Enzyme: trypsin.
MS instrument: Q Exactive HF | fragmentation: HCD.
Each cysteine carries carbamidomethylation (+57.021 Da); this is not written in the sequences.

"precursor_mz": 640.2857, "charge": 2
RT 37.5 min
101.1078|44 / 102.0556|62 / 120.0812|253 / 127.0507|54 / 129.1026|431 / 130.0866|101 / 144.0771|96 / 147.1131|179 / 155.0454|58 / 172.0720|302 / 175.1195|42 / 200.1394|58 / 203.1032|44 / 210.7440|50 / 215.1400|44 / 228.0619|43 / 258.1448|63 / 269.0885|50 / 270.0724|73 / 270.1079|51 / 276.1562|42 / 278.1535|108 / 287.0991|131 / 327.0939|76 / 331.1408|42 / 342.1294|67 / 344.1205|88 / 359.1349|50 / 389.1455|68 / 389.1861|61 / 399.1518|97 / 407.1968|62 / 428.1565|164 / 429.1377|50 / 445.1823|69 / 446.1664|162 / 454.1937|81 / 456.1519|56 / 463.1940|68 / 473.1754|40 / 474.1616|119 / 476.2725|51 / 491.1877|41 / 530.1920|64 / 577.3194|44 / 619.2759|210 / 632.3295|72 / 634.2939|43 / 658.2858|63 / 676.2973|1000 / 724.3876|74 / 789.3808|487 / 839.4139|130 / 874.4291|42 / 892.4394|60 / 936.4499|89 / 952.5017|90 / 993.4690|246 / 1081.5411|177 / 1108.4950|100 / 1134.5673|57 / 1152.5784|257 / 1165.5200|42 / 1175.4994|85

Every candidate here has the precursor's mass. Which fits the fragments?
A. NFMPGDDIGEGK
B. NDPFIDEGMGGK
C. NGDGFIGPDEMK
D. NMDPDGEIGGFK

It's C: NGDGFIGPDEMK.

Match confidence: 99%
Fragment ions: 101.11 is imm K | 102.06 is imm E | 120.08 is imm F | 129.10 is y1-H2O | 130.09 is y1-NH3 | 144.08 is a2 | 147.11 is y1 | 155.05 is b2-NH3 | 172.07 is b2 | 269.09 is b3-H2O | 270.07 is b3-NH3 | 270.11 is GPD internal | 278.15 is y2 | 287.10 is b3 | 327.09 is b4-NH3 | 342.13 is PDE internal | 344.12 is b4 | 389.19 is y3-H2O | 399.15 is GPDE internal | 407.20 is y3 | 463.19 is a5 | 473.18 is b5-H2O | 474.16 is b5-NH3 | 491.19 is b5 | 619.28 is y5 | 658.29 is y6-H2O | 676.30 is y6 | 789.38 is y7 | 936.45 is y8 | 993.47 is y9 | 1108.50 is y10 | 1165.52 is y11